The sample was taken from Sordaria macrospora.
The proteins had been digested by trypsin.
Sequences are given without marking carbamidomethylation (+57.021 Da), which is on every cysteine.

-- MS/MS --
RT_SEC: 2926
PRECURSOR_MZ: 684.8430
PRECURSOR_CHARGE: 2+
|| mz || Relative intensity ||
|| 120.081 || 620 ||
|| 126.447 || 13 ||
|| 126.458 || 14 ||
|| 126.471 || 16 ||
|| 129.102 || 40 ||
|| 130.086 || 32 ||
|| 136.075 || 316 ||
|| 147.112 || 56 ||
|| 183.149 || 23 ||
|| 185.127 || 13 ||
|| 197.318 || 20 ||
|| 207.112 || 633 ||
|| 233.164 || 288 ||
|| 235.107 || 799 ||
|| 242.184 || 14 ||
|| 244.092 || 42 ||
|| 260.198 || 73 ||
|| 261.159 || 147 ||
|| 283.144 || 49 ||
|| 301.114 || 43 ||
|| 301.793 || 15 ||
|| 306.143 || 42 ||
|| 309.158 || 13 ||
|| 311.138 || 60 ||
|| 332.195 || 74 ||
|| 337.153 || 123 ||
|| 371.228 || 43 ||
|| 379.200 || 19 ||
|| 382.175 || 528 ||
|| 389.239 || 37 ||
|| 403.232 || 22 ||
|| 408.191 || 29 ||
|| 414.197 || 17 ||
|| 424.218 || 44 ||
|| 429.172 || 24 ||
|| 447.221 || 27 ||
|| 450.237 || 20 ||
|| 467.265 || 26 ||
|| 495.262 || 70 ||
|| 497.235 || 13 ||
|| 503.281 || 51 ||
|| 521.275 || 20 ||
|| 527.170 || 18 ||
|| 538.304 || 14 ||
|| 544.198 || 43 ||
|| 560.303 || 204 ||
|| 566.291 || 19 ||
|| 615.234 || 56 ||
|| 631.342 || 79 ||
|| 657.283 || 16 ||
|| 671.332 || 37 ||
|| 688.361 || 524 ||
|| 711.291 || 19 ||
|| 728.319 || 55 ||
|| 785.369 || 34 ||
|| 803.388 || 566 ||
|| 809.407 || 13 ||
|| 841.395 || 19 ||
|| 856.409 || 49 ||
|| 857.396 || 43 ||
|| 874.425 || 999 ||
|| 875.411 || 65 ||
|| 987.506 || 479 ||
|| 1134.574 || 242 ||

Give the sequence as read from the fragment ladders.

The 2+ precursor ion, m/z 684.8430, has neutral mass 1367.671 Da.

Reading the y ions from the C-terminus, with water plus a proton (19.018) as the start:
y1 147.112: +128.094 = K
y2 260.198: +113.086 = L/I
y3 389.239: +129.041 = E
y4 503.281: +114.042 = N
y5 560.303: +57.022 = G
y6 631.342: +71.039 = A
y7 688.361: +57.019 = G
y8 803.388: +115.027 = D
y9 874.425: +71.037 = A
y10 987.506: +113.081 = L/I
y11 1134.574: +147.068 = F
Interval from the last y ion to the full peptide (MH+): 234.10 = perhaps A + Y, or F + S, or H + P (order unknown)

b ions: N-terminus first, starting mass one proton (1.007):
b2 235.107: +234.100 = perhaps A + Y, or F + S, or H + P (order unknown)
b3 382.175: +147.068 = F
b4 495.262: +113.087 = L/I
b5 566.291: +71.029 = A

Result: <234.100>FLADGAGNELK, incomplete where a mass is shown. Leu and Ile weigh the same, so both are written L.

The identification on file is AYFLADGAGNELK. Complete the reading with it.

234.100: AY, 234.100 by calculation
The peptide's calculated mass is 1367.672 Da.

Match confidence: 99%
Identified fragments: 120.081: F immonium | 129.102: y1-H2O+ | 130.086: y1-NH3+ | 136.075: Y immonium | 147.112: y1+ | 185.127: internal LA | 207.112: a2+ | 233.164: internal FL-CO | 235.107: b2+ | 242.184: y2-H2O+ | 244.092: internal NE | 260.198: y2+ | 261.159: internal FL | 283.144: internal YF-CO | 301.114: internal GNE | 311.138: internal YF | 332.195: internal FLA | 371.228: y3-H2O+ | 382.175: b3+ | 389.239: y3+ | 414.197: internal GNEL | 447.221: internal FLAD | 467.265: a4+ | 495.262: b4+ | 503.281: y4+ | 538.304: a5+ | 560.303: y5+ | 566.291: b5+ | 631.342: y6+ | 671.332: y7-NH3+ | 688.361: y7+ | 803.388: y8+ | 856.409: y9-H2O+ | 857.396: y9-NH3+ | 874.425: y9+ | 987.506: y10+ | 1134.574: y11+